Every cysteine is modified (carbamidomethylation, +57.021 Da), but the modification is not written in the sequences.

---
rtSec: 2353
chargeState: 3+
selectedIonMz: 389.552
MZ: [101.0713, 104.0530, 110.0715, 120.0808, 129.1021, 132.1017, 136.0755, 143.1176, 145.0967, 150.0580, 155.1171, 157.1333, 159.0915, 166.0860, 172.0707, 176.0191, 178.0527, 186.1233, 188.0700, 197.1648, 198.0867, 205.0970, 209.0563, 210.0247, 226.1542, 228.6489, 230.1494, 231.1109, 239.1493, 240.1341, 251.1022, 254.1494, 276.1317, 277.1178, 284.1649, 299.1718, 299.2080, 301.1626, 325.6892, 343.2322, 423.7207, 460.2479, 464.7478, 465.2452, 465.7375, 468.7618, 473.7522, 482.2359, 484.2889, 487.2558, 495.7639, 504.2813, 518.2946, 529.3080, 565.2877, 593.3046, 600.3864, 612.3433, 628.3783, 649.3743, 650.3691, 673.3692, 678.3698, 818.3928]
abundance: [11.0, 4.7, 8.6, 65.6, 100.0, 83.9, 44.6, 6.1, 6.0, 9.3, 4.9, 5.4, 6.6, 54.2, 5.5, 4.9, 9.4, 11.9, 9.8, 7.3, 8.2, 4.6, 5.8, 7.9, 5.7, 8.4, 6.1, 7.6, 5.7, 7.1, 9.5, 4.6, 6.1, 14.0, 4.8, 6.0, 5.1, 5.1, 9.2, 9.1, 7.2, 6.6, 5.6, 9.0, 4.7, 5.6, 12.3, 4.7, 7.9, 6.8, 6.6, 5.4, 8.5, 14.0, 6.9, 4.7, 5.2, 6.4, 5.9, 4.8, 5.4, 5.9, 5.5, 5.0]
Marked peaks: y1 = 132.10, Imm-Y = 136.08, b2 = 230.15, b3 = 343.23, b7-NH3²⁺ = 423.72, y8-H2O²⁺ = 460.25, b8-H2O²⁺ = 473.75
Match: KTLKDYNTAL
Conf.: 90%
Mods: none
Elemental formula: C52H87N13O17
Protein match: RNA-binding protein 12B (RBM12B, Q8IXT5)
Residues: 332-341
Taxon: Homo sapiens
Order not fixed by the main ion series: K1-T2, K4-A9

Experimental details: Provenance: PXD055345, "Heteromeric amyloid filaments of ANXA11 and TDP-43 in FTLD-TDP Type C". Species of origin: Homo sapiens. Sample details: material: prefrontal cortex, sarkosyl-insoluble filament extract; clinical group: FTLD-TDP type C; extract: sarkosyl-insoluble, chymotrypsin digest; fraction: 2. Proteins were digested with chymotrypsin. The mass spectrometer used was Q Exactive Plus, with HCD as the fragmentation method.